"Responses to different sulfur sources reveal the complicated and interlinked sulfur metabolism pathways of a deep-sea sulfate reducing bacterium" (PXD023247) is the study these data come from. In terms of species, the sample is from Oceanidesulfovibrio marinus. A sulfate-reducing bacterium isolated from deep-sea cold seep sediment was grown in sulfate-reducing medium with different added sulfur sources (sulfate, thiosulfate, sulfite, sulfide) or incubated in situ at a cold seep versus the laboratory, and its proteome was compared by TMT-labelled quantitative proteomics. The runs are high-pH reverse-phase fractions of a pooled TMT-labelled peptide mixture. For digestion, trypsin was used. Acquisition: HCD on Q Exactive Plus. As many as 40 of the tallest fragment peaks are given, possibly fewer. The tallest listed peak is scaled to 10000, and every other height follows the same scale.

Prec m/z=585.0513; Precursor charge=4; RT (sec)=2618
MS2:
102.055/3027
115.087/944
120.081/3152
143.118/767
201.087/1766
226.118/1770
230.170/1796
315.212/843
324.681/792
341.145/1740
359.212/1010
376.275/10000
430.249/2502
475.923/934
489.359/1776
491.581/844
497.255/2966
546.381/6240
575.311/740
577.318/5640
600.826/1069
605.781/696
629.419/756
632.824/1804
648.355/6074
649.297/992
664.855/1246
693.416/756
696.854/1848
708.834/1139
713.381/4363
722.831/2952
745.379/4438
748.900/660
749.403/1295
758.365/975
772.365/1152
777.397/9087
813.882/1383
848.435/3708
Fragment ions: y1 = 376.275, y2 = 489.359, y3 = 546.381, y4 = 693.416, y9(2+) = 632.824, y10(2+) = 696.854, y11(2+) = 745.379, b1 = 359.212, b2 = 430.249, b3 = 577.318, b4 = 648.355, b5 = 777.397, b6 = 848.435, y4-CH4SO = 629.419, y9-CH4SO(2+) = 600.826, y10-CH4SO(2+) = 664.855, y11-CH4SO(2+) = 713.381, a5 = 749.403, internal AE = 201.087, internal PQ = 226.118, immonium E = 102.055, immonium F = 120.081, whole tag = 230.170
Best hit: [TMT6plex]-EAFAEAPQDSFVTM[Oxidation]GIK[TMT6plex] + a sodium ion in place of a proton (+21.982 Da) (site open) [0.90]
Taxon: Oceanidesulfovibrio marinus | Measured neutral mass: 2336.176 Da